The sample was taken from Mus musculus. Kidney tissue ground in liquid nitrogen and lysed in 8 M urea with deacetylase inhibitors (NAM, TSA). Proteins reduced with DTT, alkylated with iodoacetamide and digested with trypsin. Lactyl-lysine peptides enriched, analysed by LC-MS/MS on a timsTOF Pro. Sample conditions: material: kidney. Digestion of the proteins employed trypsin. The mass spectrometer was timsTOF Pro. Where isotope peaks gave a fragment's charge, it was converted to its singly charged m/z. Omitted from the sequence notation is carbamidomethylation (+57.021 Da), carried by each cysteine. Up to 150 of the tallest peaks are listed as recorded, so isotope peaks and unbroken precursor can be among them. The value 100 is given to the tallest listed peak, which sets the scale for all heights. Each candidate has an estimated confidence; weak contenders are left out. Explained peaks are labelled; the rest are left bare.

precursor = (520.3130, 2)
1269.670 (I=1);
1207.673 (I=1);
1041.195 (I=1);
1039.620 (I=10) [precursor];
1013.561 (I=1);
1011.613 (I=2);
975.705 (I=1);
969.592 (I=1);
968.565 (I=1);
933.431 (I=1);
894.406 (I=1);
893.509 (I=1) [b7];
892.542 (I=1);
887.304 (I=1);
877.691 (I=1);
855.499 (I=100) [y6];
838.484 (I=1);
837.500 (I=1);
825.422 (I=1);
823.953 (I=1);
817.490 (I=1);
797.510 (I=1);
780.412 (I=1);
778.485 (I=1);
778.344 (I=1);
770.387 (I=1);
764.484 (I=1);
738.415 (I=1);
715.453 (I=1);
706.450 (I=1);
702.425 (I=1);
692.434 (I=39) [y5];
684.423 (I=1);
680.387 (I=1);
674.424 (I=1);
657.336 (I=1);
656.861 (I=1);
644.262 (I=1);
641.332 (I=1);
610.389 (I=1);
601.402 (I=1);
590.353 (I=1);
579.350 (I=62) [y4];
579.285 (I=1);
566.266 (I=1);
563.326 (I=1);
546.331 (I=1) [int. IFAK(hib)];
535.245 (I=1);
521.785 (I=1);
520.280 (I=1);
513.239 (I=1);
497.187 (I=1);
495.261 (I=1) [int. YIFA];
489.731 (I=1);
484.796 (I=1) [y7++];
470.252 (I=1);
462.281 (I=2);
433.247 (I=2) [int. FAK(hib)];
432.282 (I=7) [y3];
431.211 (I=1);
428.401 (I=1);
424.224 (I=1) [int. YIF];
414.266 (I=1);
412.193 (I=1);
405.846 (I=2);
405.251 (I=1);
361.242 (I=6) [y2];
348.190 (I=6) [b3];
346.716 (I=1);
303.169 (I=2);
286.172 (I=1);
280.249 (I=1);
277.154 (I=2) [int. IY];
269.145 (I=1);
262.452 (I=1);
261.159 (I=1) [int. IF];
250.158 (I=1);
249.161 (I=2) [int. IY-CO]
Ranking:
1) AIYIFAK(hib)K - probable
2) AIYIFAKK(hib) - outside chance
Positional isomers that this scan does not fully resolve.
Mods: hydroxyisobutyrylation on K7
Precursor mass error: +0.1 ppm
Explained intensity: 84%
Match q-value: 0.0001
Protein's organism: Mus musculus
Measured neutral mass: 1038.611 Da